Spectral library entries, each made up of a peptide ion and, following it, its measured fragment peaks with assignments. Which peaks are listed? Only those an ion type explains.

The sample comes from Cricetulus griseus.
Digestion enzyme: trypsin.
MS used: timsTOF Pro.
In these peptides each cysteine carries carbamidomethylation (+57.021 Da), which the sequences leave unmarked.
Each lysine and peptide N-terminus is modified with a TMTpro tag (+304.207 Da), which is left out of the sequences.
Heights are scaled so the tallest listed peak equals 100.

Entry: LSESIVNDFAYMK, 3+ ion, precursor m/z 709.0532
mz:1162.614 RelativeIntensity:8 annotation:b(8),
mz:963.513 RelativeIntensity:8 annotation:y(5),
mz:933.557 RelativeIntensity:22 annotation:b(6),
mz:834.488 RelativeIntensity:100 annotation:b(5),
mz:816.458 RelativeIntensity:64 annotation:y(4),
mz:745.422 RelativeIntensity:44 annotation:y(3),
mz:721.405 RelativeIntensity:99 annotation:b(4),
mz:703.391 RelativeIntensity:39 annotation:parent-17^3,
mz:634.375 RelativeIntensity:38 annotation:b(3),
mz:582.356 RelativeIntensity:69 annotation:y(2),
mz:505.339 RelativeIntensity:15 annotation:b(2),
mz:451.320 RelativeIntensity:43 annotation:y(1),
mz:418.295 RelativeIntensity:17 annotation:b(1),
mz:329.146 RelativeIntensity:19 annotation:internal VND,
mz:136.077 RelativeIntensity:49 annotation:imm(Y),
mz:120.082 RelativeIntensity:91 annotation:imm(F)
Confidence: very high